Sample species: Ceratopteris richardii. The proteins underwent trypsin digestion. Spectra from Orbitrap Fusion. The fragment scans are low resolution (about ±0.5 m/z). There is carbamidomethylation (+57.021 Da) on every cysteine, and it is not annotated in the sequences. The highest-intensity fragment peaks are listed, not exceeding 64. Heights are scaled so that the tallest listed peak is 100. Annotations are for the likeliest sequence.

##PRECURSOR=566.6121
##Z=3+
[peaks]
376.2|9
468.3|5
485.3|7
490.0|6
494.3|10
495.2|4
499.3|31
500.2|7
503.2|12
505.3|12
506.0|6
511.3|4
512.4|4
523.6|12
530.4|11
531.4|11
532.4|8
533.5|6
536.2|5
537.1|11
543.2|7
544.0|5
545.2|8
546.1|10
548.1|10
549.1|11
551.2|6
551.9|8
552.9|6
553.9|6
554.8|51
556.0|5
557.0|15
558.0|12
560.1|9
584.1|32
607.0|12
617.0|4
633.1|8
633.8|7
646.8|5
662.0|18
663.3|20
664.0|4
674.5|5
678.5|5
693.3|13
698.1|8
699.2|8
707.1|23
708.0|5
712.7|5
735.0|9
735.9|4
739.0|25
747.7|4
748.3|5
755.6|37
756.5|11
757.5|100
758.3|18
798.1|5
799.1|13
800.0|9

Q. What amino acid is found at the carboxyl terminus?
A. K (lysine).

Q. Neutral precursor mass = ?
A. Neutral mass: 1696.814 Da; formula: (m/z − 1.00728) × 3.

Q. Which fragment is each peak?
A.
- y4, 376.2
- y6, 693.3
- y8 2+, 485.3
- y10 2+, 607.0
- y11 2+, 663.3
- y12 2+, 707.1
- y13 2+, 757.5
- b9 2+, 503.2
- b11 2+, 662.0
- y5-NH3, 545.2

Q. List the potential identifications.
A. ALTSIDKFEMWGDGK [very strong]